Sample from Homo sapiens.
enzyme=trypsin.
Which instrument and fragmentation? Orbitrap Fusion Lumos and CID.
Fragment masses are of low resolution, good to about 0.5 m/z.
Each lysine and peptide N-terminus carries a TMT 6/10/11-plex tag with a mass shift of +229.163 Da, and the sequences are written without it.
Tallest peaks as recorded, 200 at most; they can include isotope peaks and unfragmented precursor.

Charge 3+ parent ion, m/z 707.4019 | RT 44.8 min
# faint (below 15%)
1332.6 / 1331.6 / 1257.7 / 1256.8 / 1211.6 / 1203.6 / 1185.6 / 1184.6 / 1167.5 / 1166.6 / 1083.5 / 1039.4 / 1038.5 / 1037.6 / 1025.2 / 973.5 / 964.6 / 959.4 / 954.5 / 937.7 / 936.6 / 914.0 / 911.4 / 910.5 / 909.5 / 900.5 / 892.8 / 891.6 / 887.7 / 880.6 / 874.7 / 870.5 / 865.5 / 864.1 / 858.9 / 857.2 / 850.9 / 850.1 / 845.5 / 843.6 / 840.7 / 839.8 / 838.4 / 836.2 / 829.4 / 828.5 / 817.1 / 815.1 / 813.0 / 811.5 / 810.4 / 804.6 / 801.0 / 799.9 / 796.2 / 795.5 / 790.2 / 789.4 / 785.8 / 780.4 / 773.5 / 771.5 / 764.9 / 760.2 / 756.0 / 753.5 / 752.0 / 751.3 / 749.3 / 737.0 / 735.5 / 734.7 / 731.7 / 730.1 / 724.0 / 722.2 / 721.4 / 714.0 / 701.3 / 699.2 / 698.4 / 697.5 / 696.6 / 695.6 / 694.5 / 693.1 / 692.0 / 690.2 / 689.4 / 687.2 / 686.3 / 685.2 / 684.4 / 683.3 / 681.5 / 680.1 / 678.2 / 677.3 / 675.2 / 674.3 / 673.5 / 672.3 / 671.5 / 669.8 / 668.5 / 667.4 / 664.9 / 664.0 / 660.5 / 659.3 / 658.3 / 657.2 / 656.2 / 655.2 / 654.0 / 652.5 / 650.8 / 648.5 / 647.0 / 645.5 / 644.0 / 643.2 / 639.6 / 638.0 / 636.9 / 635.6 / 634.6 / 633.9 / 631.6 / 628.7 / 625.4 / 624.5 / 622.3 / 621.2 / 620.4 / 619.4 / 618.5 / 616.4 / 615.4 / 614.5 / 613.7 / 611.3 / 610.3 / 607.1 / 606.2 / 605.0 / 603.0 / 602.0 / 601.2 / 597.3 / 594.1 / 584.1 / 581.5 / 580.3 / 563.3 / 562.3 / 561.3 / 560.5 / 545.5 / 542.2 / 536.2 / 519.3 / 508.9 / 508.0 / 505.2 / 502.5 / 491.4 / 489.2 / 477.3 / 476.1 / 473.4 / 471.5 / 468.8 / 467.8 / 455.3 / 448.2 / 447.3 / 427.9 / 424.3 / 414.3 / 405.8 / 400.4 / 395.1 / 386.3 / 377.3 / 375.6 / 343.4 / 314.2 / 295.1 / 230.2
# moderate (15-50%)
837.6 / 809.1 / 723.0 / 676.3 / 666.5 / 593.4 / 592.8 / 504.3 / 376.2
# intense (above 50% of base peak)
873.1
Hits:
1) LAGPQ(deam)LVQM(ox)FIGDGAK [0.85]
Theoretical neutral mass: 2119.1753 Da | Intensity explained: 55% | Bonds covered: 11 of 15 | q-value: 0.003 | From protein: 26S proteasome regulatory subunit 6A (PSMC3, P17980) | Location: 251-266 | Protein's organism: Homo sapiens | Observed mass: 2119.184 Da | Residues the ladder does not order: L1-A2, G3-L6
What each peak is: 376.2 [y_1], 377.3 [y_1 isotope], 414.3 [b_2], 447.3 [y_2], 448.2 [y_2 isotope], 504.3 [y_3], 505.2 [y_3 isotope], 542.2 [y_8^2], 592.8 [b_9^2], 619.4 [y_4], 620.4 [y_4 isotope], 658.3 [y_5-H2O], 659.3 [y_5-H2O isotope], 666.5 [b_10^2], 676.3 [y_5], 677.3 [y_5 isotope], 723.0 [b_11^2], 751.3 [b_12^2], 789.4 [y_6], 809.1 [b_13^2], 810.4 [b_6], 811.5 [b_6 isotope], 837.6 [b_14^2], 864.1 [b_15-H2O^2], 873.1 [b_15^2], 909.5 [b_7], 910.5 [b_7 isotope], 1037.6 [b_8], 1038.5 [b_8 isotope], 1184.6 [b_9], 1185.6 [b_9 isotope], 1331.6 [b_10], 1332.6 [b_10 isotope]